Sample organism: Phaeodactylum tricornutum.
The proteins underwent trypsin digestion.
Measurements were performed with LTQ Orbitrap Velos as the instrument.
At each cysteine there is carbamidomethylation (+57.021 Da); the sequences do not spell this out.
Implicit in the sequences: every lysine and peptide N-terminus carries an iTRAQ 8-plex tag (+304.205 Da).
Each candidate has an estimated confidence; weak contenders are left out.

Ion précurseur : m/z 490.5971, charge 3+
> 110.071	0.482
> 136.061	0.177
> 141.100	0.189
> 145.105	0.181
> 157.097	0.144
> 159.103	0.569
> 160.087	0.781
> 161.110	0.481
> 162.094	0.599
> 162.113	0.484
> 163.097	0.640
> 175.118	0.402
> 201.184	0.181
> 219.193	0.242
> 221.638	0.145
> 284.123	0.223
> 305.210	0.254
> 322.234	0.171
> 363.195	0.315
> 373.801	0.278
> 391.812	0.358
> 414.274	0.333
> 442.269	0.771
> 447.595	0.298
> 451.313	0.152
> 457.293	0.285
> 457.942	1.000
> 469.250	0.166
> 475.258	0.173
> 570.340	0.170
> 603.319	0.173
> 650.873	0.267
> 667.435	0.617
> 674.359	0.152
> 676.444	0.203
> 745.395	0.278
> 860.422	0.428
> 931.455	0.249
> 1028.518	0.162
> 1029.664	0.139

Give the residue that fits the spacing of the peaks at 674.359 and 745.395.
The match is alanine (A): gap 71.036, residue mass 71.037.

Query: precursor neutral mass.
Neutral mass: 1468.769 Da; formula: (m/z − 1.00728) × 3.

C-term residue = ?
Arginine, R.

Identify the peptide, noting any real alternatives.
HPADAAQVSNR
Chance of being right: 0.99
Not ruled out: -

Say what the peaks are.
110.07 immonium H | 175.12 y1 | 221.64 b1^2 | 284.12 internal PAD | 305.21 intact tag | 363.20 b4^2 | 414.27 a1 | 442.27 b1 | 475.26 y4 | 603.32 y5 | 674.36 y6 | 745.40 y7 | 860.42 y8 | 931.46 y9 | 1028.52 y10

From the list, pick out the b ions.
b1 and b4.

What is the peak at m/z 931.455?
Ion: y9. m/z: 931.455. Corresponds to the last 9 residues (ADAAQVSNR), charge 1+.